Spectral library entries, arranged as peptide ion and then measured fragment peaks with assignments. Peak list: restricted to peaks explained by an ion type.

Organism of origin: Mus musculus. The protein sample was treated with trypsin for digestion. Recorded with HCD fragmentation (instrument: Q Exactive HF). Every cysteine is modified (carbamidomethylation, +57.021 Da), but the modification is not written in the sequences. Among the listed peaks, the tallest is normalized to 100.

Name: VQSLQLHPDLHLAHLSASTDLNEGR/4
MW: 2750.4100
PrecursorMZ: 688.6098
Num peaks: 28
101.072 36 immonium Q
102.056 9 immonium E
110.072 77 immonium H
175.119 44 y1
200.140 24 a2
211.108 54 b2-NH3
228.135 100 b2
232.141 22 y2
315.166 12 b3
322.188 9 internal HLA
329.182 31 internal QSL
442.266 10 internal SLQL
475.226 19 y4
576.314 11 internal PDLHL
588.311 37 y5
650.318 22 y12++
695.016 9 y19+++
703.337 18 y6
804.384 15 y7
813.093 10 y22+++
842.102 47 y23+++
867.451 16 y16++
891.416 32 y8
962.457 26 y9
973.491 68 y18++
1042.021 17 y19++
1049.487 82 y10
1299.631 12 y12
Confidence: 0.99

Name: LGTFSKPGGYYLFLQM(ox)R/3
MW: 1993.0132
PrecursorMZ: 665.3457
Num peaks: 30
101.071 19 immonium Q
120.081 100 immonium F
136.076 76 immonium Y
143.118 9 a2
171.113 19 b2
175.119 17 y1
272.159 10 b3
355.687 9 y5++
370.210 10 internal SKPG
375.167 12 internal PGGY
386.215 19 y3-CH4SO
450.213 34 y3
499.299 34 y4-CH4SO
538.229 8 internal PGGYY
563.296 52 y4
577.289 9 b11-H2O++
646.367 68 y5-CH4SO
651.316 8 internal PGGYYL
680.842 8 y11++
710.367 68 y5
759.451 27 y6-CH4SO
823.450 24 y6
922.520 8 y7-CH4SO
940.969 7 y16++
986.518 10 y7
1008.515 20 b10
1153.569 10 b11-H2O
1171.580 17 b11
1296.674 29 y11-CH4SO
1360.672 24 y11
Confidence: 0.99

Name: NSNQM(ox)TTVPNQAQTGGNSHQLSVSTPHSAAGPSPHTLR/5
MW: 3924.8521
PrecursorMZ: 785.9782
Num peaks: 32
101.071 15 immonium Q
175.119 39 y1
202.082 20 b2
340.162 92 internal PNQ
411.198 41 internal PNQA
444.185 18 b4
539.257 26 internal PNQAQ
591.218 19 b5
623.362 13 y5
664.347 51 y13++
758.382 19 y15++
775.302 35 b7-H2O
793.308 17 b7
799.066 50 y24+++
807.447 48 y7
832.749 100 y25+++
851.438 31 y17++
874.371 59 b8-H2O
875.360 50 b8-NH3
875.438 33 y26+++
875.769 60 y26+++ isotope
892.382 42 b8
899.114 70 y27+++
907.979 30 y18++
935.506 43 y9
941.801 20 y28+++
972.003 13 y19++
979.816 15 y29+++
980.148 30 y29+++ isotope
1012.165 57 y30+++
1093.576 39 y11
1327.692 14 y13
Confidence: 0.99